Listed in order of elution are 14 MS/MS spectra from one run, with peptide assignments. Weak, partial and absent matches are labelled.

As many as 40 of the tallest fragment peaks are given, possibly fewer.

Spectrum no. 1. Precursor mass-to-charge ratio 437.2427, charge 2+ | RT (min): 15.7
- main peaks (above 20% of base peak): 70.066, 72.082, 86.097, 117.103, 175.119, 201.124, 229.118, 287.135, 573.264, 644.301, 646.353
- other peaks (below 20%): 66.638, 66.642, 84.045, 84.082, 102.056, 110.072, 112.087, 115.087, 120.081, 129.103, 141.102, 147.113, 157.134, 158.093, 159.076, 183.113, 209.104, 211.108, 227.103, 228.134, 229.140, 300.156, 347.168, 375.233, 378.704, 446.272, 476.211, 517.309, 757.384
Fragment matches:
175.12: y1 +R
375.23: y3 +SL
446.27: y4 +A
517.31: y5 +A
646.35: y6 +E
228.13: b2 +VQ
158.09: y1-17
757.38: y7-17
378.70: y7-18(2+)
211.11: b2-17
72.08: immonium V
84.05: immonium E-18
86.10: immonium L/I
102.06: immonium E
112.09: immonium R-17
Match: VQEAASLR (fairly confident)
PTMs: none
Chemical formula: C36H64N12O13
Calculated monoisotopic mass: 872.4716 Da
Residues the ladder does not order: V1-Q2, S6-L7

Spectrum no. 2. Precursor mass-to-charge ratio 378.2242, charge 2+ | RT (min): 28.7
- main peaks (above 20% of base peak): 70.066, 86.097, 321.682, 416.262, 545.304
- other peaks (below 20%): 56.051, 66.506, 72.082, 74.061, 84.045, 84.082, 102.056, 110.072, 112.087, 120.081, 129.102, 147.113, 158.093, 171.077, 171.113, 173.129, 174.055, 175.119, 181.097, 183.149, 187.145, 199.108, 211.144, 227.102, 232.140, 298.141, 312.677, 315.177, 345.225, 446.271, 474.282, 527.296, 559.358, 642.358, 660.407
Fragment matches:
175.12: y1 +R
232.14: y2 +G
345.23: y3 +L
416.26: y4 +A
545.30: y5 +E
642.36: y6 +P
321.68: y6(2+)
211.14: b2 +LP
158.09: y1-17
527.30: y5-18
312.68: y6-18(2+)
183.15: a2
171.11: LG internal
199.11: PE-28 internal
227.10: PE internal
298.14: PEA internal
70.07: immonium P
84.05: immonium E-18
86.10: immonium L/I
102.06: immonium E
112.09: immonium R-17
Match: LPEALGR (fairly confident)
PTMs: none
Chemical formula: C33H58N10O10
Calculated monoisotopic mass: 754.4337 Da
Residues the ladder does not order: none

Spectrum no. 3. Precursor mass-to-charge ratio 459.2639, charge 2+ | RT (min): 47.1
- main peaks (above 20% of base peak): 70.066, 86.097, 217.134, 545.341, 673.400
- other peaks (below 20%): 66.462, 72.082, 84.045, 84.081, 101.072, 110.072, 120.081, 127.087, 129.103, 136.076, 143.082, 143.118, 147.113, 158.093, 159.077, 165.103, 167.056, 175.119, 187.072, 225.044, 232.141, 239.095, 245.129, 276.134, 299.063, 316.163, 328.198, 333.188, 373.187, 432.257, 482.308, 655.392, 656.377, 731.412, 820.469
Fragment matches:
175.12: y1 +R
232.14: y2 +G
333.19: y3 +T
432.26: y4 +V
545.34: y5 +L
673.40: y6 +Q
820.47: y7 +F
245.13: b2 +PF
373.19: b3 +Q
158.09: y1-17
316.16: y3-17
655.39: y6-18
656.38: y6-17
328.20: y6-18(2+)
217.13: a2
159.08: TG internal
276.13: FQ internal
70.07: immonium P
72.08: immonium V
84.05: immonium Q-17
86.10: immonium L/I
101.07: immonium Q
120.08: immonium F
Match: PFQLVTGR (fairly confident)
PTMs: none
Chemical formula: C42H68N12O11
Calculated monoisotopic mass: 916.5131 Da
Residues the ladder does not order: none

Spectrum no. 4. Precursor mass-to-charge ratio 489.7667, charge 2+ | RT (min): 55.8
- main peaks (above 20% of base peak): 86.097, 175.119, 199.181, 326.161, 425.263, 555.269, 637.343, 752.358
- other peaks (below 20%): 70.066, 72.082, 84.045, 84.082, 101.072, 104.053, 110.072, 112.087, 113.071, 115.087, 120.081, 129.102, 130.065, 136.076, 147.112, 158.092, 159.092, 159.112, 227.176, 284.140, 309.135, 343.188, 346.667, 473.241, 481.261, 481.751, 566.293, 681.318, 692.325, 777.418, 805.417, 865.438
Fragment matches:
175.12: y1 +R
566.29: y4 +YLD
681.32: y5 +D
752.36: y6 +A
865.44: y7 +I
227.18: b2 +LI
158.09: y1-17
199.18: a2
86.10: immonium L/I
112.09: immonium R-17
136.08: immonium Y
Match: LIADYLDR (fairly confident)
PTMs: none
Chemical formula: C44H71N11O14
Calculated monoisotopic mass: 977.5182 Da
Residues the ladder does not order: Y5-D7

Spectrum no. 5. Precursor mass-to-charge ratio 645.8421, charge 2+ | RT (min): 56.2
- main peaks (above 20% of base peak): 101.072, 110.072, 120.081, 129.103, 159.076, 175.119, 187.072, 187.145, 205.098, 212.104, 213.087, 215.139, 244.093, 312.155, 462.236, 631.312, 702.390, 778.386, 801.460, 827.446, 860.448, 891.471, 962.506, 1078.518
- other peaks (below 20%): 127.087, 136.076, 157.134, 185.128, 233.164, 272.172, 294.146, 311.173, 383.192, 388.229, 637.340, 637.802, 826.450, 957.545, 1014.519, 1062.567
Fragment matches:
175.12: y1 +R
388.23: y4 +AAA
631.31: y6 +NE
778.39: y7 +F
891.47: y8 +L
962.51: y9 +A
212.10: b2-18
213.09: b2-17
311.17: b3-18
312.16: b3-17
383.19: b4-17
101.07: a1
120.08: immonium F
Match: QTVALFNEAAAR (fairly confident)
PTMs: none
Chemical formula: C56H91N17O18
Calculated monoisotopic mass: 1289.6728 Da
Residues the ladder does not order: Q1-V3, N7-E8

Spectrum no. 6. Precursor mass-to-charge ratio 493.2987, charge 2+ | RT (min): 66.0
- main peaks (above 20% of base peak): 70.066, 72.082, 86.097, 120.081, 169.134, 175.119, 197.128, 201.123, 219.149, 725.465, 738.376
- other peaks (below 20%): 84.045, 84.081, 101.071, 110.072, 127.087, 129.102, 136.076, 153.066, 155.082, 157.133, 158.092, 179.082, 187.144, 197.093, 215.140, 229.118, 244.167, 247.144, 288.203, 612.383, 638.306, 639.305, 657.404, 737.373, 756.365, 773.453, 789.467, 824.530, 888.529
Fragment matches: -
Match: unidentified

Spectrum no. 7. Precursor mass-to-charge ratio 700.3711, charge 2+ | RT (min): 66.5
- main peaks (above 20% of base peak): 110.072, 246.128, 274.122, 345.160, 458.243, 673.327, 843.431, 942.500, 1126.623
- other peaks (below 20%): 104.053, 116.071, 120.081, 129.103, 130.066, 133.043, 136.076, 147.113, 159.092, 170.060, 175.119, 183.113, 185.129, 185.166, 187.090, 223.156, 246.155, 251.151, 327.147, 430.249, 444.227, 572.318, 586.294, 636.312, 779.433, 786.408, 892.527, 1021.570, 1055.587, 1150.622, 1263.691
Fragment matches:
175.12: y1 +R
246.16: y2 +A
586.29: y5 +PNE
673.33: y6 +S
786.41: y7 +L
843.43: y8 +G
942.50: y9 +V
1055.59: y10 +I
1126.62: y11 +A
274.12: b2 +C[+57.0215]I
345.16: b3 +A
458.24: b4 +I
327.15: b3-18
133.04: a1
246.13: a2
430.25: a4
185.13: IA internal
Match: C[+57.0215]IAIVGLSPNEAR (fairly confident)
PTMs: carbamidomethylation on C1
Chemical formula: C59H102N18O19S
Calculated monoisotopic mass: 1398.7289 Da
Residues the ladder does not order: C1-I2, P9-E11

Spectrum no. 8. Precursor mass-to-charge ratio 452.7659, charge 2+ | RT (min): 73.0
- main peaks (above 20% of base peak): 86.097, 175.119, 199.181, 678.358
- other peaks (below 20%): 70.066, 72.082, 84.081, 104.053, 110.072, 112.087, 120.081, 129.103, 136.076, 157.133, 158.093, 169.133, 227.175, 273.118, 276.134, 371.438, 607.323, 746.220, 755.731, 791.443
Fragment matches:
175.12: y1 +R
607.32: y5
678.36: y6 +A
791.44: y7 +L
227.18: b2 +LL
158.09: y1-17
273.12: y2-17
199.18: a2
276.13: AGF internal
86.10: immonium L/I
112.09: immonium R-17
120.08: immonium F
Match: LLAGFLDR (fairly confident)
PTMs: none
Chemical formula: C42H69N11O11
Calculated monoisotopic mass: 903.5178 Da
Residues the ladder does not order: G4-D7

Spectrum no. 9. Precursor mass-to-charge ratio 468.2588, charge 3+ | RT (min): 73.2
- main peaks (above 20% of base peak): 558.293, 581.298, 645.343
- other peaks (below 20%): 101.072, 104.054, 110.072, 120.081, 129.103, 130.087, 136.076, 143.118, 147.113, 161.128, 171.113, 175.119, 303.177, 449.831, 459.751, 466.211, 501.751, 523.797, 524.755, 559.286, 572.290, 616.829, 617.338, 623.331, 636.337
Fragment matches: -
Match: unassigned

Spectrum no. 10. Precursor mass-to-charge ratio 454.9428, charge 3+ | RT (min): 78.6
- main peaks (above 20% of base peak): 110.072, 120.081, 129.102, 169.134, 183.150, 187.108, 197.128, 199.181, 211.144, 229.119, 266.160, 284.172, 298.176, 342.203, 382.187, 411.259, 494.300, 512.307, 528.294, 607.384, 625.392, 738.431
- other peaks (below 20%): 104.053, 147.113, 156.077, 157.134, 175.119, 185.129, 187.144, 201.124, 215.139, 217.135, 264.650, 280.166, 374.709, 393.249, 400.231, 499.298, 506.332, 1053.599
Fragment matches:
147.11: y1 +K
284.17: y2 +H
528.29: y4 +PF
264.65: y4(2+)
738.43: y6 +PL
211.14: b2 +IP
411.26: b4 +VT
625.39: b6 +IT
129.10: y1-18
266.16: y2-18
393.25: b4-18
506.33: b5-18
607.38: b6-18
183.15: a2
169.13: PV-28 internal
187.14: TI-28 internal
197.13: PV internal
201.12: VT internal
215.14: TI internal
280.17: PVT-18 internal
298.18: PVT internal
382.19: PFH internal
512.31: PVTIT internal
110.07: immonium H
120.08: immonium F
Match: IPVTITPLPFHK (fairly confident)
PTMs: none
Chemical formula: C67H107N15O15
Calculated monoisotopic mass: 1361.8071 Da
Residues the ladder does not order: I1-P2, V3-T4, I5-T6, P7-L8, P9-F10

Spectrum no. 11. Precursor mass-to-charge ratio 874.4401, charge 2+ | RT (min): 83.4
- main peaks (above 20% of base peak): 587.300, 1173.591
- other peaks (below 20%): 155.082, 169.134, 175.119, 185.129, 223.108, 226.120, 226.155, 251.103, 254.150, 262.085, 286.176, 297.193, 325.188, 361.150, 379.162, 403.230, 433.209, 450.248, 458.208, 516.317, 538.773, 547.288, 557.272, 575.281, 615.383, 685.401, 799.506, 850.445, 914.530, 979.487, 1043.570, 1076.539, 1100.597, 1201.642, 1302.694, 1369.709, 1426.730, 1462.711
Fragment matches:
175.12: y1 +R
403.23: y3 +LD
516.32: y4 +I
615.38: y5 +V
799.51: y7 +AL
914.53: y8 +D
1043.57: y9 +E
1100.60: y10 +G
1201.64: y11 +T
1302.69: y12 +T
1462.71: y13 +C[+57.0215]
185.13: b2 +LA
286.18: b3 +T
Match: LATC[+57.0215]TTGEDALVILDR (fairly confident)
PTMs: carbamidomethylation on C4
Chemical formula: C73H126N20O27S
Calculated monoisotopic mass: 1746.8822 Da
Residues the ladder does not order: L1-A2, A10-L11, L14-D15

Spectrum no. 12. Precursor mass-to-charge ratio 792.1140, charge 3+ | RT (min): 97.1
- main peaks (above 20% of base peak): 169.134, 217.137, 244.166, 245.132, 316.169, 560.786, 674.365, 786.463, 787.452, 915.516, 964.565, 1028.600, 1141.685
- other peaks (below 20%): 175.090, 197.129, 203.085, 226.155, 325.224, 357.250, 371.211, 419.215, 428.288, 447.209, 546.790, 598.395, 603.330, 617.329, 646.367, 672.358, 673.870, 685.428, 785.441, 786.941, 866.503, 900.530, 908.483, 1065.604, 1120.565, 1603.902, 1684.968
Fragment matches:
244.17: y2 +PK
357.25: y3 +L
428.29: y4 +A
598.40: y6 +GL
685.43: y7 +S
915.52: y9 +ET
1028.60: y10 +I
1141.69: y11 +L
1603.90: y15
866.50: y16(2+) +K
964.57: y18(2+) +PV
1065.60: y20(2+) +AM
245.13: b2 +LM
316.17: b3 +A
447.21: b4 +M
1120.57: b10
560.79: b10(2+)
617.33: b11(2+) +I
673.87: b12(2+) +L
226.16: y2-18
908.48: b17-18(2+)
217.14: a2
419.22: a4
169.13: PV-28 internal
175.09: MA-28 internal
197.13: PV internal
203.09: MA internal
325.22: PVK internal
674.37: PVKPDH internal
Match: LMAMPVKPDHILIETSGLALPK (fairly confident)
PTMs: none
Chemical formula: C108H184N26O29S2
Calculated monoisotopic mass: 2373.3164 Da
Residues the ladder does not order: L1-M2, P5-V6, P8-H10, E14-T15, G17-L18, P21-K22

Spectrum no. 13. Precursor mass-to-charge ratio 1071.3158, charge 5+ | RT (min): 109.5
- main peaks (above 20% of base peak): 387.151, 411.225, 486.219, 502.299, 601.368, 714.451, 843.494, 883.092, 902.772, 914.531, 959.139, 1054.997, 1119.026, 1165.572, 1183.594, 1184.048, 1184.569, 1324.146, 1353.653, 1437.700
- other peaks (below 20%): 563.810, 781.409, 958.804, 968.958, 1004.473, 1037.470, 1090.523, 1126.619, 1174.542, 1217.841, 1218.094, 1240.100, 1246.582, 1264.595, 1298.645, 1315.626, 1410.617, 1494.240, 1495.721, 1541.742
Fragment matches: -
Match: no peptide assigned

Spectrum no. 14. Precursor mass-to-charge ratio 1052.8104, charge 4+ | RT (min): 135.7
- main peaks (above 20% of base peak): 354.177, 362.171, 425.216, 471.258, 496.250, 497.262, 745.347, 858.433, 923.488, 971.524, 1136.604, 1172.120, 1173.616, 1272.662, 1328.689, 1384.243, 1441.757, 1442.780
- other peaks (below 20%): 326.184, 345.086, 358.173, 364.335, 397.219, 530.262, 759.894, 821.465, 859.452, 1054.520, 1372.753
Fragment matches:
471.26: y13(3+)
1272.66: b25(2+)
Match: DALHADLAARHGLHILAASGPHFDGPRPVNRAVLFGPEGR (doubtful)

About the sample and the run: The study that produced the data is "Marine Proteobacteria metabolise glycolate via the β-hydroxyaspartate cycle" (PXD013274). The sample originates from Paracoccus denitrificans PD1222. The sample: strain: PD1222; material: cells; time: mid-exponential phase; extract: SDS lysate, tryptic peptides (SP3). The protease here was trypsin. Mass spectrometer used: Q Exactive.